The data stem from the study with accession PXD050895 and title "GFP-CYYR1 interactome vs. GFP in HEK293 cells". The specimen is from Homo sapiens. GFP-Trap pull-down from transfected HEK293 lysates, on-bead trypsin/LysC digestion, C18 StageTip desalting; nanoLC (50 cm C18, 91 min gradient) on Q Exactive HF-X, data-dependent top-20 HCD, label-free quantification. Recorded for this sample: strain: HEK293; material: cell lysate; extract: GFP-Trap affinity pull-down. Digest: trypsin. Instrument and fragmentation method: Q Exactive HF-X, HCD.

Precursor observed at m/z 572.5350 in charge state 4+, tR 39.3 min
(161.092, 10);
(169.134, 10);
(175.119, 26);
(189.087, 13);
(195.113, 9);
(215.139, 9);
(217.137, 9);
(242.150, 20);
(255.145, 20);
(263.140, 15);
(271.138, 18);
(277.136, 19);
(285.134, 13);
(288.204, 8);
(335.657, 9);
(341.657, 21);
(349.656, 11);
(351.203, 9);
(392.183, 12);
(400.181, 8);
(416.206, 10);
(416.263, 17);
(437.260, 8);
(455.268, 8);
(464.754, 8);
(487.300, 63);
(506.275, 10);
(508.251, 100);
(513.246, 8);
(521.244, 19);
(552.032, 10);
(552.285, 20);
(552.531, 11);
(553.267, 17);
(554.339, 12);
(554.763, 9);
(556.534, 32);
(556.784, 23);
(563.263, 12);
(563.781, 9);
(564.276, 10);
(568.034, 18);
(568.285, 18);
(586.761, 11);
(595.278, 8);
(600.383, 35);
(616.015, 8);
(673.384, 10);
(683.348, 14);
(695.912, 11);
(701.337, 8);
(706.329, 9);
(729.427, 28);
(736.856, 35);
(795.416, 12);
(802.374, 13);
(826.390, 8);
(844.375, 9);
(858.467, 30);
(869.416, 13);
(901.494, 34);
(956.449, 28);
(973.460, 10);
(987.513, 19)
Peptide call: RQMHETLEM[Oxidation]KEEEIAQLR, moderate, 75%; or RQM[Oxidation]HETLEMKEEEIAQLR, very weak, 25%
From protein: Golgin subfamily A member 4 (GOLGA4, Q13439); Taxon: Homo sapiens; Precursor neutral mass: 2286.111 Da
Interpreted peaks, assuming the first:
175.12,y(1)
277.14,b(4)²⁺
288.20,y(2)
341.66,b(5)²⁺
392.18,b(6)²⁺
416.21,b(3)
416.26,y(3)
487.30,y(4)
513.25,b(8)²⁺
553.27,b(4)
556.53,prec-CH4SO⁴⁺
556.78,prec-CH4SO⁴⁺ 13C
568.03,prec-H2O⁴⁺
568.29,prec-NH3⁴⁺
586.76,b(9)²⁺
600.38,y(5)
706.33,b(11)-H2O²⁺
729.43,y(6)
844.38,b(13)²⁺
858.47,y(7)
987.51,y(8)
Likely also present: STSGEGFQFGK/2 at m/z 572.77, with b(2) 189.09, y(3) 351.20, y(6) 683.35, y(8) 869.42, y(9) 956.45